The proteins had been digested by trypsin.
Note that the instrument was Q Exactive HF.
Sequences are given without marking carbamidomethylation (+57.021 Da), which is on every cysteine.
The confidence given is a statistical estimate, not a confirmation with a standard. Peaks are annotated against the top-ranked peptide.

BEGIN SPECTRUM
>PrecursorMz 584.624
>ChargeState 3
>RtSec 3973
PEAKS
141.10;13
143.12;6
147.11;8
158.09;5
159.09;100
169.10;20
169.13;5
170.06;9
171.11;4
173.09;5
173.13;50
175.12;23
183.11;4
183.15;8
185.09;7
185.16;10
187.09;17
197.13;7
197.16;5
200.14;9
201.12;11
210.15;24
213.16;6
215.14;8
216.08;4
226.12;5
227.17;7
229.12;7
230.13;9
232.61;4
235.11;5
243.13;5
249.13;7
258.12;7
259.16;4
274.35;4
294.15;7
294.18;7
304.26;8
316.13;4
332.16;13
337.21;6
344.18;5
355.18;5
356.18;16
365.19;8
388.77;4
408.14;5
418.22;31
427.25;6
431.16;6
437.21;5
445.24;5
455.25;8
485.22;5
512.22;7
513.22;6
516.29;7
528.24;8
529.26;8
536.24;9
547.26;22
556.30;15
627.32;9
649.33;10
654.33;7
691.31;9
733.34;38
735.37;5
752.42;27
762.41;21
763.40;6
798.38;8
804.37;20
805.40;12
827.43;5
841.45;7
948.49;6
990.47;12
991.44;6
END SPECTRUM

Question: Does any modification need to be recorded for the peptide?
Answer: None.

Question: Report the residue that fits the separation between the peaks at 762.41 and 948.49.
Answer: The separation is 186.08, consistent with tryptophan (W) at residue mass 186.08.

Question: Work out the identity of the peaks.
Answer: {"175.12": "y(1) +R", "418.22": "y(3) +GW", "547.26": "y(4) +E", "733.34": "y(5) +W", "804.37": "y(6) +A", "990.47": "y(7) +W", "536.24": "b(4)", "649.33": "b(5) +L", "762.41": "b(6) +L", "948.49": "b(7) +W", "158.09": "y(1)-NH3", "344.18": "y(2)-NH3", "529.26": "y(4)-H2O", "408.14": "int(YED)", "159.09": "W immonium"}

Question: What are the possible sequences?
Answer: KYEDLLWAWEGWR
ID confidence: near certain

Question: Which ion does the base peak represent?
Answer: Identity of m/z 159.09: W immonium - the immonium ion of tryptophan.

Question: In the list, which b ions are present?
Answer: b4, b5, b6 and b7.

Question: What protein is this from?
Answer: Angiotensin-converting enzyme (ACE, P12821), residues 779 to 791.

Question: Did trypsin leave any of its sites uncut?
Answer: The number of missed sites is 1: after K1.